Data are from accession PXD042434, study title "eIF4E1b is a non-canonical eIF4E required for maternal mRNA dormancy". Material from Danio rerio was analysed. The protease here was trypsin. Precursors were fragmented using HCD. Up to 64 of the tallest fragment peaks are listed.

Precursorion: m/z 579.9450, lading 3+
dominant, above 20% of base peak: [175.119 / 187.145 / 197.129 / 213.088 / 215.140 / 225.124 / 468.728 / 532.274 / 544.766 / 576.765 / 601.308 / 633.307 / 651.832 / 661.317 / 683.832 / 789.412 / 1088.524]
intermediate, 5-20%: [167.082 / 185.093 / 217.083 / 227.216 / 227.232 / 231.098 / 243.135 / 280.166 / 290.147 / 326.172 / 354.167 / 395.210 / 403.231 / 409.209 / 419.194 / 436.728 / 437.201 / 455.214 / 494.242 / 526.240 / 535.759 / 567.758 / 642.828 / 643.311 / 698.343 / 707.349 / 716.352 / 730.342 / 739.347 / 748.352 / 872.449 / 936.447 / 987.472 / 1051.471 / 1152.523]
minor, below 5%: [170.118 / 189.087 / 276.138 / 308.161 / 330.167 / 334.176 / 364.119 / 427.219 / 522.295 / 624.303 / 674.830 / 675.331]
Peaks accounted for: 175.119 is y1; 290.147 is y2; 403.231 is y3; 532.274 is y4; 661.317 is y5; 789.412 is y6; 395.210 is y6++; 936.447 is y7; 468.728 is y7++; 1051.471 is y8; 526.240 is y8++; 1152.523 is y9; 576.765 is y9++; 633.307 is y10++; 683.832 is y11++; 748.352 is y12++; 243.135 is b2; 643.311 is y5-H2O; 872.449 is y7-CH4SO; 436.728 is y7-CH4SO++; 987.472 is y8-CH4SO; 494.242 is y8-CH4SO++; 1088.524 is y9-CH4SO; 544.766 is y9-CH4SO++; 567.758 is y9-H2O++; 601.308 is y10-CH4SO++; 624.303 is y10-H2O++; 651.832 is y11-CH4SO++; 674.830 is y11-H2O++; 716.352 is y12-CH4SO++; 739.347 is y12-H2O++; 225.124 is b2-H2O; 354.167 is b3-H2O; 455.214 is b4-H2O; 215.140 is a2; 189.087 is internal TD-CO; 213.088 is internal ET-H2O; 217.083 is internal TD; 231.098 is internal ET; 276.138 is internal M(+15.99)K; 330.167 is internal LTD; 364.119 is internal TDM(+15.99); 675.331 is y11-H2O++ isotope
ID: ELETLTDM(+15.99)KEELDR
Est. probability: 0.99
Other contenders: none
Monoisotopic mass: 1736.8138 Da; Intensity explained: 77%; Bond coverage: 12 of 13; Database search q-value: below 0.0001; Protein match: Myosin-9 isoform X1 (myh9b, A0AC58J082); Protein positions: 1487-1500; Measured neutral mass: 1736.813 Da; Order not shown by the fragments: E1-L2